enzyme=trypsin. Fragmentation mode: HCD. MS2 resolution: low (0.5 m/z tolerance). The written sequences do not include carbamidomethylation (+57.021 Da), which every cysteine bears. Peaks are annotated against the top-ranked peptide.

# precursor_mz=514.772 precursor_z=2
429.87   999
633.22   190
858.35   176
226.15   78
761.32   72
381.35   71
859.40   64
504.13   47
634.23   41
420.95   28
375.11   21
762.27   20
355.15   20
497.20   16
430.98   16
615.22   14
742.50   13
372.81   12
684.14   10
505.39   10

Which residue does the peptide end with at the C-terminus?
That is arginine (R).

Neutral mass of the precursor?
1027.529 Da [(m/z − 1.00728) × 2].

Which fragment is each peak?
429.87 is y(7)++; 633.22 is y(5); 858.35 is y(7); 761.32 is y(6); 381.35 is y(6)++; 859.40 is y(7) isotope; 504.13 is y(4); 634.23 is y(5) isotope; 375.11 is y(3); 762.27 is y(6) isotope; 615.22 is y(5)-H2O

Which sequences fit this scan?
1. GIPKEEAER, 99%

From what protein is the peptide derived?
Iron-sulfur cluster assembly protein SufD (sufD, O32165), residues 397 to 405.

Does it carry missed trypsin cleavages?
1, namely after K4.